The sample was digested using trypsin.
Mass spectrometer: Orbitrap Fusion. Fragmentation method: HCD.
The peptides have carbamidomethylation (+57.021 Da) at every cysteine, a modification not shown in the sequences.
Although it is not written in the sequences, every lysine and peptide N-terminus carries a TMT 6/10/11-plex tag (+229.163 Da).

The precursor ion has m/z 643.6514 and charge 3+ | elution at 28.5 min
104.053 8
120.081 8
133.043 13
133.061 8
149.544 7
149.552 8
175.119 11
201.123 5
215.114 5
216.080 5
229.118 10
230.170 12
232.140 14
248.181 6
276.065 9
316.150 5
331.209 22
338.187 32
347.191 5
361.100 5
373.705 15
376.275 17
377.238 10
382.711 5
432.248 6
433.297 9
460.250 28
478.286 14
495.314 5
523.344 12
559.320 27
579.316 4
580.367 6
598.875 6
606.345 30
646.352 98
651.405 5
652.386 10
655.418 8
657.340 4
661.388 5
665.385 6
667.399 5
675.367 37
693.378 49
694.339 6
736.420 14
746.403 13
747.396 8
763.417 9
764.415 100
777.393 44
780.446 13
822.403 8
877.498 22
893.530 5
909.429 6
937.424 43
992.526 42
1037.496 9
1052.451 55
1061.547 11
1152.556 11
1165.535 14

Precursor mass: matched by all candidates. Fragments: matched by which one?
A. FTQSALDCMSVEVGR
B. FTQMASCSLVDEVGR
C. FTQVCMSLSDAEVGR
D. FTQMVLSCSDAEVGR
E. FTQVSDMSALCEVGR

The answer is A.

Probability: 99%
Marked peaks: 175.119 y1 | 232.140 y2 | 331.209 y3 | 460.250 y4 | 559.320 y5 | 646.352 y6 | 777.393 y7 | 937.424 y8 | 1052.451 y9 | 1165.535 y10 | 377.238 b1 | 478.286 b2 | 606.345 b3 | 693.378 b4 | 764.415 b5 | 877.498 b6 | 992.526 b7 | 1152.556 b8 | 215.114 y2-NH3 | 675.367 b4-H2O | 746.403 b5-H2O | 665.385 a4 | 736.420 a5 | 201.123 internal-LD-CO | 229.118 internal-LD | 276.065 internal-DC | 316.150 internal-SVE | 104.053 Imm-M | 120.081 Imm-F | 133.043 Imm-C(cam) | 230.170 intact tag